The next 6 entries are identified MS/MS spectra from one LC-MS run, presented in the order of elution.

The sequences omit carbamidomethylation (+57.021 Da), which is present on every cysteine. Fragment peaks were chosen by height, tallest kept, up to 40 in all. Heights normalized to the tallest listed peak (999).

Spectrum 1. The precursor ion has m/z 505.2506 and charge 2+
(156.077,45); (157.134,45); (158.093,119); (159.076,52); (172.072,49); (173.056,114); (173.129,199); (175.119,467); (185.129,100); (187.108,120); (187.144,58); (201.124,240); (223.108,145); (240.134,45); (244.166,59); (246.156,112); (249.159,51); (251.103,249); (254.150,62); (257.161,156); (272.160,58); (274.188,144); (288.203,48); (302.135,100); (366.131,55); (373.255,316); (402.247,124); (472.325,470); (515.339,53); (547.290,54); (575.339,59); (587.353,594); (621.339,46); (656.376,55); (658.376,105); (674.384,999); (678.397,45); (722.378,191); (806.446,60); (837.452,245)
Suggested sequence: GDYSDVVVR - 0.99
Assigned peaks:
175.119 → y1
274.188 → y2
373.255 → y3
472.325 → y4
587.353 → y5
674.384 → y6
837.452 → y7
173.056 → b2
158.093 → y1-NH3
257.161 → y2-NH3
656.376 → y6-H2O
223.108 → internal YS-CO
251.103 → internal YS
302.135 → internal SDV
366.131 → internal DYS

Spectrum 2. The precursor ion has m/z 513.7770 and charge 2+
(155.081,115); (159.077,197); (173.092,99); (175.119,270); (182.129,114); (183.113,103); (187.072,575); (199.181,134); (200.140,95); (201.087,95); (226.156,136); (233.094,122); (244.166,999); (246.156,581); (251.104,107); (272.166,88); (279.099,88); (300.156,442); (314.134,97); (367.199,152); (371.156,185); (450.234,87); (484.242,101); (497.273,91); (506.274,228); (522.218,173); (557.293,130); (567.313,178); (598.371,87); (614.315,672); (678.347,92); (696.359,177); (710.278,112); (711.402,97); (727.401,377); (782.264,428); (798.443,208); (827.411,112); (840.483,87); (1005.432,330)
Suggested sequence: GELLGPTDPK - 0.99
Assigned peaks:
244.166 → y2
557.293 → y5
614.315 → y6
727.401 → y7
840.483 → y8
187.072 → b2
300.156 → b3
567.313 → b6
226.156 → y2-H2O
159.077 → a2
155.081 → internal GP
314.134 → internal PTD
371.156 → internal GPTD

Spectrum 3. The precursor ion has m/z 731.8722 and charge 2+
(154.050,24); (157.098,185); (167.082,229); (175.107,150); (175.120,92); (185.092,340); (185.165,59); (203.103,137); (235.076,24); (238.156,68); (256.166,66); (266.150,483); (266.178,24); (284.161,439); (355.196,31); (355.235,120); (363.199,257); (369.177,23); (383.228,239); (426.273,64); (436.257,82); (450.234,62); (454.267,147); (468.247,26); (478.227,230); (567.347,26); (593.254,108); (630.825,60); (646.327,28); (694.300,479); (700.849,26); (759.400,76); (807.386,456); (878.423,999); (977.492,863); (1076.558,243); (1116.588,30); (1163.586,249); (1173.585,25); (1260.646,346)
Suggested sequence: TTPSVVAITDDSTR - 0.99
Assigned peaks:
175.120 → y1
363.199 → y3
478.227 → y4
593.254 → y5
694.300 → y6
807.386 → y7
878.423 → y8
977.492 → y9
1076.558 → y10
1163.586 → y11
1260.646 → y12
630.825 → y12^2
203.103 → b2
185.092 → b2-H2O
369.177 → b4-H2O
468.247 → b5-H2O
175.107 → a2
266.150 → internal PSV-H2O
284.161 → internal PSV
383.228 → internal PSVV
454.267 → internal PSVVA

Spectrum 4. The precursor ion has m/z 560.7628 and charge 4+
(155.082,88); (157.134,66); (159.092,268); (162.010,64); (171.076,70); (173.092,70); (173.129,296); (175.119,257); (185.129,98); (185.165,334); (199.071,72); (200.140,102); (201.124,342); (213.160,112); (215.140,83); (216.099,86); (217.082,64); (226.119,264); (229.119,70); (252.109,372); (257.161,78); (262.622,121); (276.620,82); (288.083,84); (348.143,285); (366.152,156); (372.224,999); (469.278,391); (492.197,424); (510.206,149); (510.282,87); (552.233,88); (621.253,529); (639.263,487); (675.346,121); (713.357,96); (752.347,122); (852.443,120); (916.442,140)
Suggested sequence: HNNWSIATDDGIM(ox)M(ox)LHPQK - 0.90
Assigned peaks:
372.224 → y3
916.442 → y7
252.109 → b2
366.152 → b3
552.233 → b4
276.620 → b4^2
639.263 → b5
752.347 → b6
257.161 → y2-H2O
852.443 → y7-CH4SO
348.143 → b3-H2O
621.253 → b5-H2O
155.082 → internal AT-H2O
157.134 → internal IA-CO
173.092 → internal AT
173.129 → internal SI-CO
185.129 → internal IA
199.071 → internal TD-H2O
201.124 → internal SI
217.082 → internal TD
226.119 → internal PQ
288.083 → internal DDG
159.092 → imm(W)

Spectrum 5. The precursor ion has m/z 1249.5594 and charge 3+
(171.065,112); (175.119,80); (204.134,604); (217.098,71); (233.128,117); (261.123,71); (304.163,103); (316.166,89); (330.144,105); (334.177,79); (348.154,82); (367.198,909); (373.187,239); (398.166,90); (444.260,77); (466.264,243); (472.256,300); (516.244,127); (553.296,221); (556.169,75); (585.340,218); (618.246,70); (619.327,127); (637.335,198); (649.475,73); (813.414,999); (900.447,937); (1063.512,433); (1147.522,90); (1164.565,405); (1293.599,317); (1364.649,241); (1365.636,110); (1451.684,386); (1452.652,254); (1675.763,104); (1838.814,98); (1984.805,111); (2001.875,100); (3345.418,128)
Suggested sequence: FSVFGVIGDGTSYSEGAAYGSDQSAETYSPYSVYGK - 0.90
Assigned peaks:
204.134 → y2
367.198 → y3
466.264 → y4
553.296 → y5
813.414 → y7
900.447 → y8
1063.512 → y9
1164.565 → y10
1293.599 → y11
1364.649 → y12
1451.684 → y13
1838.814 → y17
2001.875 → y18
334.177 → b3
637.335 → b6
1147.522 → y10-NH3
217.098 → b2-H2O
316.166 → b3-H2O
619.327 → b6-H2O
233.128 → internal PY-CO
261.123 → internal PY
304.163 → internal VFG
330.144 → internal YSP-H2O
348.154 → internal YSP

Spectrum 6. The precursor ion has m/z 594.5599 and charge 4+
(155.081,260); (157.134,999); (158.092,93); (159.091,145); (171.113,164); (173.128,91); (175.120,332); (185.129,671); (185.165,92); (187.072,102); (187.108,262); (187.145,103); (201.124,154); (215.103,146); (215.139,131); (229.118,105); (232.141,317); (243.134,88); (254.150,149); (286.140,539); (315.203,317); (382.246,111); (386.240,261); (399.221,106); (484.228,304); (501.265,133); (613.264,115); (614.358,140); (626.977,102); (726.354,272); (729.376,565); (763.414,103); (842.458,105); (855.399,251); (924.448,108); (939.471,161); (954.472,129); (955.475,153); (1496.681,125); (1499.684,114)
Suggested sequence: LAVDVPGVKPDAMQVELEHDGR - 0.90
Assigned peaks:
175.120 → y1
232.141 → y2
484.228 → y4
613.264 → y5
726.354 → y6
855.399 → y7
954.472 → y8
1496.681 → y13
939.471 → y17^2
185.129 → b2
399.221 → b4
158.092 → y1-NH3
157.134 → a2
155.081 → internal PG
171.113 → internal AV
187.072 → internal DA
187.108 → internal VD-CO
201.124 → internal VE-CO
215.103 → internal VD
215.139 → internal EL-CO
229.118 → internal VE
243.134 → internal EL
254.150 → internal VPG
286.140 → internal AVD
382.246 → internal PGVK
955.475 → y8 isotope

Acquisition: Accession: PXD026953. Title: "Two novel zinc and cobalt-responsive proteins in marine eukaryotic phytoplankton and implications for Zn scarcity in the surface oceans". The sample: organism: Thalassiosira pseudonana; strain: CCMP1335; material: whole cells; treatment: cobalt added (no zinc); time: log phase; medium: EDTA-buffered trace metal seawater medium. Protease used: trypsin. These spectra were measured on Q Exactive.